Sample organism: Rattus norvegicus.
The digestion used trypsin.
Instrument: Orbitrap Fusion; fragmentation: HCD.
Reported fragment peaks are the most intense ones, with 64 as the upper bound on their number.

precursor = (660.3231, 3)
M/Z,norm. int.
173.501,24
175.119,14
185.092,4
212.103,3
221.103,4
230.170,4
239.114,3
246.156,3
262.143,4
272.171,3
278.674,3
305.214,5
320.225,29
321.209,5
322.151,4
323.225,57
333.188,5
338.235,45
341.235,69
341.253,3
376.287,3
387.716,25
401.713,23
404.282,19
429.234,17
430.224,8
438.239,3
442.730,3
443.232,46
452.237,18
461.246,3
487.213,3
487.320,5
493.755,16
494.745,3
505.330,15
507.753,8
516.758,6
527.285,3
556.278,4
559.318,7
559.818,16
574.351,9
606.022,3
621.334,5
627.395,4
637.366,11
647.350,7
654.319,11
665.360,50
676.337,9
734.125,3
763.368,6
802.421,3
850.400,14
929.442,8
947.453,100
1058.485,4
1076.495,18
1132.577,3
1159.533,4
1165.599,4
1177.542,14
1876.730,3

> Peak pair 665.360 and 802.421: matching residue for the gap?
The distance between the peaks is 137.061, which fits the residue mass of histidine (H), 137.059.

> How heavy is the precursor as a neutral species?
By the relation M = (m/z − 1.00728) × 3, M is 1977.947 Da.

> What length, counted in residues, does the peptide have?
15 residues in total.

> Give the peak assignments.
ion	m/z
y(1) +R	175.119
y(2) +A	246.156
y(3) +S	333.188
y(4) +Q	461.246
y(6) +SQ	676.337
y(7) +S	763.368
y(8) +S	850.400
y(9) +P	947.453
y(10) +E	1076.495
y(11) +T	1177.542
b(1) +[TMTpro]-V	404.282
b(2) +T	505.330
b(3) +C[Carbamidomethyl]	665.360
b(4) +H	802.421
b(4)++	401.713
b(5)++ +T	452.237
b(6)++ +E	516.758
y(4)-H2O	443.232
y(9)-H2O	929.442
y(10)-H2O	1058.485
y(11)-H2O	1159.533
b(2)-H2O	487.320
b(3)-H2O	647.350
b(6)-H2O++	507.753
b(7)-H2O++	556.278
a(1)	376.287
a(3)	637.366
precursor-H2O+++	654.319
internal PS	185.092
internal HT-H2O	221.103
internal HT	239.114
internal PSSSQ	487.213
intact tag	305.214

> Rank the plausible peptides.
1) [TMTpro]-VTC[Carbamidomethyl]HTEPSSSQQSAR, very strong

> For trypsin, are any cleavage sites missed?
It has none.

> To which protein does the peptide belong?
Adenomatous polyposis coli protein (Apc, P70478), residues 1892 to 1906.